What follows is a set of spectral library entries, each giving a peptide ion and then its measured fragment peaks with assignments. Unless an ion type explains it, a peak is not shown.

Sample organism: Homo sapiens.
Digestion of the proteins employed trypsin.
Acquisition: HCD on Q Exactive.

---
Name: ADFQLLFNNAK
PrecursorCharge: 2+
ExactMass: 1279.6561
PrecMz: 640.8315
msms:
  120.080: 999  # imm F
  129.102: 342  # y1-H2O+
  147.113: 51  # y1+
  159.076: 49  # a2+
  187.071: 62  # b2+
  218.149: 62  # y2+
  300.128: 37  # NNA internal
  332.191: 69  # y3+
  334.139: 88  # b3+
  429.205: 45  # y4-NH3+
  434.205: 27  # a4+
  444.190: 37  # b4-H2O+
  446.234: 157  # y4+
  462.196: 116  # b4+
  465.750: 28  # y8-NH3++
  547.803: 84  # y9++
  558.261: 35  # b5-NH3+
  575.282: 151  # b5+
  593.301: 331  # y5+
  688.364: 87  # b6+
  706.385: 399  # y6+
  819.468: 326  # y7+
  930.497: 39  # y8-NH3+
  947.526: 74  # y8+
Reliability: confident